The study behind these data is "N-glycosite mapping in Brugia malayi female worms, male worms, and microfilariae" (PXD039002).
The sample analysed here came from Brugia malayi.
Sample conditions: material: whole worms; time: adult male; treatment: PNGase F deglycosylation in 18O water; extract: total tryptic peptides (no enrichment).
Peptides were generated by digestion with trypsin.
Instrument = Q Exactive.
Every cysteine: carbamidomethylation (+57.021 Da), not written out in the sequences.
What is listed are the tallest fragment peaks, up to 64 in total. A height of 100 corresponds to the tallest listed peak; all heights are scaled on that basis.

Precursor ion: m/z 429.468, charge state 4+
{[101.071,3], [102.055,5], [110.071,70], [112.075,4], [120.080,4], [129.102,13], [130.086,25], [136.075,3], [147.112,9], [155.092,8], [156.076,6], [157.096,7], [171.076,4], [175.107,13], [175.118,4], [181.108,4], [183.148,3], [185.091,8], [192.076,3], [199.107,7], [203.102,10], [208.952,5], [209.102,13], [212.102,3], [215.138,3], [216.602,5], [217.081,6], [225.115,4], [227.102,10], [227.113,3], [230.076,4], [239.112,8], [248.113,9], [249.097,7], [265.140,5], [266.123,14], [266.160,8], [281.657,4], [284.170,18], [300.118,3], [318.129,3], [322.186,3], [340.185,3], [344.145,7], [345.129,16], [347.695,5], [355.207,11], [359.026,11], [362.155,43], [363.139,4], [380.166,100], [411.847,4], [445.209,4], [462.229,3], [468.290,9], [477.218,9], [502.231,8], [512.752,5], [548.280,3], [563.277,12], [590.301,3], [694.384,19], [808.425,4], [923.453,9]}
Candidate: HQNPLTTDNPEIAHK (secure, 99%)
Modified residues: none; Elemental formula: C73H115N23O25; Calculated monoisotopic mass: 1713.8434 Da; Bond coverage: 12 of 14; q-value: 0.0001; From protein: Uncharacterized protein (Bma-gei-15, A0A7I4KIW4); Organism: Brugia malayi; Precursor neutral mass: 1713.843 Da
Explained peaks:
{[101.071,3] <imm(Q)>, [102.055,5] <imm(E)>, [110.071,70] <imm(H)>, [112.075,4] <unknown>, [120.080,4] <unknown>, [129.102,13] <y1-H2O>, [130.086,25] <y1-NH3>, [136.075,3] <unknown>, [147.112,9] <y1>, [155.092,8] <unknown>, [156.076,6] <unknown>, [157.096,7] <unknown>, [171.076,4] <unknown>, [175.107,13] <int TT-CO>, [175.118,4] <unknown>, [181.108,4] <int AH-CO>, [183.148,3] <unknown>, [185.091,8] <int TT-H2O>, [192.076,3] <unknown>, [199.107,7] <int PE-CO>, [203.102,10] <int TT>, [208.952,5] <unknown>, [209.102,13] <int AH>, [212.102,3] <int NP>, [215.138,3] <int LT>, [216.602,5] <unknown>, [217.081,6] <int TD>, [225.115,4] <unknown>, [227.102,10] <int PE>, [227.113,3] <unknown>, [230.076,4] <int DN>, [239.112,8] <b4^2>, [248.113,9] <b2-H2O>, [249.097,7] <b2-NH3>, [265.140,5] <unknown>, [266.123,14] <b2>, [266.160,8] <y2-H2O>, [281.657,4] <unknown>, [284.170,18] <y2>, [300.118,3] <int TTD-H2O>, [318.129,3] <int TTD>, [322.186,3] <int IAH>, [340.185,3] <int PEI>, [344.145,7] <unknown>, [345.129,16] <unknown>, [347.695,5] <y6^2>, [355.207,11] <y3>, [359.026,11] <unknown>, [362.155,43] <b3-H2O>, [363.139,4] <b3-NH3>, [380.166,100] <b3>, [411.847,4] <unknown>, [445.209,4] <b8-H2O^2>, [462.229,3] <y8^2>, [468.290,9] <y4>, [477.218,9] <b4>, [502.231,8] <b9-H2O^2>, [512.752,5] <y9^2>, [548.280,3] <int PEIAH>, [563.277,12] <y10^2>, [590.301,3] <b5>, [694.384,19] <y6>, [808.425,4] <y7>, [923.453,9] <y8>}